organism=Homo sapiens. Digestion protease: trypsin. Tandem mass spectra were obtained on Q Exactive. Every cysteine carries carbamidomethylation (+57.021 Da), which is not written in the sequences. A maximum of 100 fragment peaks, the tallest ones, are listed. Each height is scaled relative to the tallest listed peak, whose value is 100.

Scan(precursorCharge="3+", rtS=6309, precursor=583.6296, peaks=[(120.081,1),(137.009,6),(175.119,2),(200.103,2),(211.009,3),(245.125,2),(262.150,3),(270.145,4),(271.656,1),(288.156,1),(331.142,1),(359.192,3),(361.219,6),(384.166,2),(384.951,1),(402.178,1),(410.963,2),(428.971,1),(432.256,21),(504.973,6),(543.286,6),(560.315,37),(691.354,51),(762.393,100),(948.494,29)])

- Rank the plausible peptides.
  SSLAQWGASVAMQAVSR, probability 99%

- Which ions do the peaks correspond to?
  175.12: y1, 262.15: y2, 361.22: y3, 432.26: y4, 560.32: y5, 691.35: y6, 762.39: y7, 948.49: y9, 288.16: b3, 359.19: b4, 245.13: y2-NH3, 543.29: y5-NH3, 271.66: y5-H2O^2, 270.15: b3-H2O, 200.10: internal AQ, 331.14: internal AMQ, 402.18: internal WGAS

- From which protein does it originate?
  Perilipin-1 (PLIN1, O60240), residues 258 to 274.

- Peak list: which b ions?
  b3 and b4.